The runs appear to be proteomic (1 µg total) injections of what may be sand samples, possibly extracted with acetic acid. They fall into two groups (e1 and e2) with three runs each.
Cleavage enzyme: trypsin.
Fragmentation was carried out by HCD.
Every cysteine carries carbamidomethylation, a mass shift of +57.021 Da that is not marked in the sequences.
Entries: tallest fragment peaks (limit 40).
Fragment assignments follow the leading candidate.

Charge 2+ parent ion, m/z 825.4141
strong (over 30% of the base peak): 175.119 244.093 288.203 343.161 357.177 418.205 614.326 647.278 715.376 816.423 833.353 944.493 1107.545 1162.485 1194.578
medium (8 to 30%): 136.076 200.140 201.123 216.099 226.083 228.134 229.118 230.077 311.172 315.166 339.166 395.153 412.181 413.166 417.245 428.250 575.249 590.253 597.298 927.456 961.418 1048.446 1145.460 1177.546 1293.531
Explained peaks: y1 (175.119), y2 (288.203), y5 (614.326), y6 (715.376), y7 (816.423), y9 (1107.545), y10 (1194.578), b2 (229.118), b3 (343.161), y5-NH3 (597.298), y8-NH3 (927.456), y10-NH3 (1177.546), a2 (201.123), a3 (315.166), NL-CO internal (200.140), NL internal (228.134), DN internal (230.077), immonium Y (136.076)
Call: IDNLSYQTTPNDLR
ID confidence: 0.99
PTMs: none; Chemical formula: C70H112N20O26; Intensity explained: 56%; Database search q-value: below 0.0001; Order not fixed by the main ion series: I1-D2, Y6-Q7, P10-D12
Likely also present: ENLMNSQWGGDGGER, charge 2, m/z 825.35; its peaks: b2 (244.093), b3 (357.177), y4 (418.205), y6 (590.253), y7 (647.278), y8 (833.353), y9 (961.418), y10 (1048.446), y11 (1162.485), y12 (1293.531)